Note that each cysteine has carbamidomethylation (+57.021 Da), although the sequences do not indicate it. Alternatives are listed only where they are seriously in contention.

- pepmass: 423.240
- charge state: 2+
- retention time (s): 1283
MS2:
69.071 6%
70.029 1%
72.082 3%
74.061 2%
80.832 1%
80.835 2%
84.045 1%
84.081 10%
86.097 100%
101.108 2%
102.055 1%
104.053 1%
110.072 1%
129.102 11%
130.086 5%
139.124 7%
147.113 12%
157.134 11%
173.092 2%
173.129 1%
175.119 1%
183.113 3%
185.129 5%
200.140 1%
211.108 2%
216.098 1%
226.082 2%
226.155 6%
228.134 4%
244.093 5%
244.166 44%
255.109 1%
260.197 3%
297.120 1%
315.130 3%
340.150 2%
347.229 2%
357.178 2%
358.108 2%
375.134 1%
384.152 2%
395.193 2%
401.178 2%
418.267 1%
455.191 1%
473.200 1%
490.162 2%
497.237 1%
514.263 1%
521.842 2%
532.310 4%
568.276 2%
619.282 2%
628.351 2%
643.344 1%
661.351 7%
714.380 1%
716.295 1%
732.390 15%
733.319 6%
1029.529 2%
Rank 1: IAENASIK
Probability correct: 0.99
Modified residues: none | Calculated monoisotopic mass: 844.4654 Da | Share of listed intensity explained: 63% | Cleavages seen: 7 of 7 | From protein: Trigger factor (tig, A0AAE6M8H5) | Observed mass: 844.465 Da | Order not fixed by the main ion series: none
Fragment ions:
E-H2O immonium: 84.045
K-NH3 immonium: 84.081
L/I immonium: 86.097
K immonium: 101.108
E immonium: 102.055
y1-H2O: 129.102
y1-NH3: 130.086
y1: 147.113
a2: 157.134
b2: 185.129
int. EN-CO: 216.098
int. EN-H2O: 226.082
int. EN: 244.093
y2: 260.197
int. AEN-H2O: 297.120
int. AEN: 315.130
y3: 347.229
y4: 418.267
y5: 532.310
b6-H2O: 568.276
y6-H2O: 643.344
y6: 661.351
y7-H2O: 714.380
y7: 732.390

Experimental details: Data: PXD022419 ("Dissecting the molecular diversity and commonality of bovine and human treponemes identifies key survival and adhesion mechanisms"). The sample: organism: Treponema phagedenis; material: cell pellet. Enzyme: trypsin. What were the spectra measured on? Q Exactive.